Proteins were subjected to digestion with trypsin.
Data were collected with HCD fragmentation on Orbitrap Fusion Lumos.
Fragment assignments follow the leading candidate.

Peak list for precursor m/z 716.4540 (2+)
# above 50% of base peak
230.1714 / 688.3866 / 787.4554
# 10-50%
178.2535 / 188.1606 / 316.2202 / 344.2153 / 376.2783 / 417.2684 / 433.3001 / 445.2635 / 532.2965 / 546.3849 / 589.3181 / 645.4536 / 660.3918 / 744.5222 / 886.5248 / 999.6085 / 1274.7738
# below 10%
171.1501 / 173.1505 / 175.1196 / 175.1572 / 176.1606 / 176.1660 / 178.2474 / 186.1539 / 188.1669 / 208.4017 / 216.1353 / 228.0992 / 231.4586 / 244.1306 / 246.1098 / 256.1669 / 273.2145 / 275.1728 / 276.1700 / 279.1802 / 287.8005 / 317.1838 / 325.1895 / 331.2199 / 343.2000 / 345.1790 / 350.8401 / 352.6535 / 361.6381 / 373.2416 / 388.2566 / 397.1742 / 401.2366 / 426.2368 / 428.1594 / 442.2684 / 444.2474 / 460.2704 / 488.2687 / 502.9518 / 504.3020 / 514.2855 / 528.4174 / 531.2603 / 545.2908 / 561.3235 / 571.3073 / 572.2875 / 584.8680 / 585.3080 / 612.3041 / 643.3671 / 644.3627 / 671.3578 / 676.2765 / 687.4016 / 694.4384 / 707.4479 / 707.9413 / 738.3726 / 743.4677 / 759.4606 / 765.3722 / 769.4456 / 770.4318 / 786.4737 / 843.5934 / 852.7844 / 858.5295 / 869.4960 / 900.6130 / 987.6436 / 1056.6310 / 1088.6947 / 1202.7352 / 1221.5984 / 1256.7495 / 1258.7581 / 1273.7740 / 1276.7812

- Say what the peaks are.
  228.0992 (internal TSG-H2O), 230.1714 (intact tag), 244.1306 (internal SGV), 246.1098 (internal TSG), 256.1669 (internal GVV), 316.2202 (a1+), 343.2000 (internal SGVV), 344.2153 (b1+), 345.1790 (internal TSGV), 376.2783 (y1+), 417.2684 (a2+), 433.3001 (y2+), 445.2635 (b2+), 504.3020 (a3+), 514.2855 (b3-H2O+), 532.2965 (b3+), 546.3849 (y3+), 561.3235 (a4+), 571.3073 (b4-H2O+), 572.2875 (b4-NH3+), 589.3181 (b4+), 645.4536 (y4+), 660.3918 (a5+), 671.3578 (b5-NH3+), 688.3866 (b5+), 707.4479 (precursor-H2O++), 707.9413 (precursor-NH3++), 744.5222 (y5+), 759.4606 (a6+), 769.4456 (b6-H2O+), 770.4318 (b6-NH3+), 787.4554 (b6+), 843.5934 (y6+), 858.5295 (a7+), 869.4960 (b7-NH3+), 886.5248 (b7+), 900.6130 (y7+), 987.6436 (y8+), 999.6085 (b8+), 1056.6310 (b9+), 1088.6947 (y9+)

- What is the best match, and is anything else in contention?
  [TMT6plex]-NTSGVVVIGK[TMT6plex]
Estimated probability: 99%

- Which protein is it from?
  Pseudouridine synthase (Dhaf_2390, B8FTI5), residues 140 to 149.

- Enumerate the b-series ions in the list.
  b1, b2, b3, b4, b5, b6, b7, b8 and b9.

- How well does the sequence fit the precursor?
  theoretical_mz=716.4504; error=+5.0 ppm.

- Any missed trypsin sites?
  There are none.